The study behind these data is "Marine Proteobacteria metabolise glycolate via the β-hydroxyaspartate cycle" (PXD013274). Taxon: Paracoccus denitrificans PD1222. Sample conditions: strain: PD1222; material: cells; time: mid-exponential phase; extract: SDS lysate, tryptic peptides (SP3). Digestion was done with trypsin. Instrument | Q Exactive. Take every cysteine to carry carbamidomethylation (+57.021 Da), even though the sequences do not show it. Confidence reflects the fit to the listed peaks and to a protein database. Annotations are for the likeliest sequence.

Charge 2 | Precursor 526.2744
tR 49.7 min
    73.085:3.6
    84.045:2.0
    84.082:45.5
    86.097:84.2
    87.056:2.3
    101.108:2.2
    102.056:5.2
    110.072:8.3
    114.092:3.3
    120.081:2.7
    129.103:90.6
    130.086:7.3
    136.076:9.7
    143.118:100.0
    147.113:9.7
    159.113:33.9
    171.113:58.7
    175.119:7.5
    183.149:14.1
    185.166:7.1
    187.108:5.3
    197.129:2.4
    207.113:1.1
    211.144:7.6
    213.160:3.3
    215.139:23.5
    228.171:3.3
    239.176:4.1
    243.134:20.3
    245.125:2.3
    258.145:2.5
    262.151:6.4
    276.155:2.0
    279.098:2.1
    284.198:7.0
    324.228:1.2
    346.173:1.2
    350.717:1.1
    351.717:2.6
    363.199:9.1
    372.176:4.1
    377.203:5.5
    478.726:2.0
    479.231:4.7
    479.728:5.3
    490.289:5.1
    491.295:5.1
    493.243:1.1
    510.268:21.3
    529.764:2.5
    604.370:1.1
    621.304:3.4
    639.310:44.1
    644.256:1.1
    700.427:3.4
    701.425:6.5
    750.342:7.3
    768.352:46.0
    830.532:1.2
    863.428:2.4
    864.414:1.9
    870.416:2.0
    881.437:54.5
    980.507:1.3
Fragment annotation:
| m/z | ion |
|---|---|
| 84.045 | immonium E-H2O |
| 86.097 | immonium L/I |
| 102.056 | immonium E |
| 120.081 | immonium F |
| 143.118 | a2 |
| 171.113 | b2 |
| 175.119 | y1 |
| 185.166 | int(VL-CO) |
| 213.160 | int(VL) |
| 215.139 | int(LE-CO) |
| 243.134 | int(LE) |
| 245.125 | y2-NH3 |
| 262.151 | y2 |
| 284.198 | b3 |
| 346.173 | y3-NH3 |
| 363.199 | y3 |
| 372.176 | int(LEE) |
| 493.243 | y4-NH3 |
| 510.268 | y4 |
| 621.304 | y5-H2O |
| 639.310 | y5 |
| 750.342 | y6-H2O |
| 768.352 | y6 |
| 863.428 | y7-H2O |
| 864.414 | y7-NH3 |
| 881.437 | y7 |
| 980.507 | y8 |
Putative IDs:
* AVLEEFTSR, probability 99%
Modified residues: none
Monoisotopic mass: 1050.5346 Da
Precursor mass error: -0.3 ppm
Backbone bonds with an ion: 8 of 8
From protein: Proline--tRNA ligase (proS, A1B1L0)
Measured neutral mass: 1050.534 Da
Stretches of unproven order: none